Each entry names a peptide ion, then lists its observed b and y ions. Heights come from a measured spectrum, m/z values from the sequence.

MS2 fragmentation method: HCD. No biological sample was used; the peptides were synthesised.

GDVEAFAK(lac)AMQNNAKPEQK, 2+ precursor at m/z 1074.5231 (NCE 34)
1676.842 691 y14
1529.774 2042 y13
1458.737 1628 y12
1258.621 4517 y11
1187.584 2231 y10
1056.543 1460 y9
961.463 820 b9
928.485 1409 y8
890.425 697 b8
700.399 922 y6
690.309 1079 b7
629.362 1809 y5
619.272 1581 b6
501.267 10000 y4
472.204 1750 b5
404.214 482 y3
401.167 1428 b4
275.171 2340 y2
272.124 1899 b3
147.113 758 y1

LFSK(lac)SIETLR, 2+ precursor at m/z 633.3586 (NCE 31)
1152.626 1000 y9
1005.557 10000 y8
918.525 2015 y7
718.409 8057 y6
631.377 2666 y5
576.817 825 y9(2+)
548.308 19 b4
518.293 1877 y4
503.282 474 y8(2+)
459.766 468 y7(2+)
389.251 1818 y3
348.192 503 b3
318.174 43 b5(2+)
288.203 344 y2
261.160 3484 b2
175.119 1982 y1

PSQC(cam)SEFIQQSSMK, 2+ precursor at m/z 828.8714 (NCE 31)
1559.683 3328 y13
1510.630 98 b13
1472.651 1326 y12
1344.592 10000 y11
1205.526 235 b10
1184.562 6567 y10
1097.530 3010 y9
1077.467 56 b9
968.487 7744 y8
949.408 1029 b8
836.324 2020 b7
821.419 6226 y7
708.334 7852 y6
689.256 1289 b6
672.800 421 y11(2+)
580.276 5352 y5
560.213 712 b5
473.181 4854 b4
452.217 2756 y4
365.185 2477 y3
313.151 4292 b3
278.153 2407 y2
185.092 5054 b2
147.113 3833 y1

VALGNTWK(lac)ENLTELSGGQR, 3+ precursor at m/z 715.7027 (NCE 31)
1785.902 84 b16
1403.713 437 y12
1298.674 1214 b11
1203.596 302 y11
1185.590 2273 b10
1071.547 841 b9
1023.516 1219 y18(2+)
960.511 1786 y9
942.504 274 b8
931.456 585 y16(2+)
847.427 10000 y8
795.400 146 y13(2+)
746.379 7026 y7
742.388 768 b7
702.360 261 y12(2+)
700.364 1010 b12(2+)
649.841 1211 b11(2+)
617.337 9541 y6
593.299 255 b10(2+)
556.309 1294 b6
536.277 1089 b9(2+)
504.252 9277 y5
471.756 529 b8(2+)
455.261 1992 b5
417.220 7495 y4
360.199 1053 y3
341.218 2173 b4
303.178 1345 y2
284.197 579 b3
252.630 449 y5(2+)
175.119 4534 y1
171.113 4915 b2

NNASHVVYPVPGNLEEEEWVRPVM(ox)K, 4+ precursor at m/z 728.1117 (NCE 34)
1447.689 1025 y11
1318.646 1044 y10
1189.603 773 y9
1081.542 1153 b10
1060.561 1194 y8
982.474 629 b9
931.518 1383 y7
914.949 5581 y15(2+)
885.421 10000 b8
866.422 774 y14(2+)
745.439 901 y6
724.348 995 y11(2+)
722.358 5796 b7
646.370 1189 y5
623.290 4722 b6
610.301 3181 y15(3+)
595.305 1396 y9(2+)
524.221 2039 b5
491.741 961 b9(2+)
490.269 955 y4
443.214 1176 b8(2+)
312.148 1276 b6(2+)
294.148 652 y2
229.093 611 b2
147.113 1594 y1

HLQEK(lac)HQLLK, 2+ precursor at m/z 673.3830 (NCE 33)
1208.700 2496 y9
1095.616 2656 y8
1086.569 1423 b8
973.485 822 b7
967.557 1790 y7
845.426 2120 b6
838.515 1311 y6
708.367 1682 b5
638.398 1162 y5
604.854 1929 y9(2+)
600.330 1370 b9(2+)
543.788 4153 b8(2+)
508.251 1180 b4
487.246 10000 b7(2+)
423.217 1107 b6(2+)
379.209 851 b3
373.281 1053 y3
260.197 2130 y2
251.150 6812 b2
147.113 1771 y1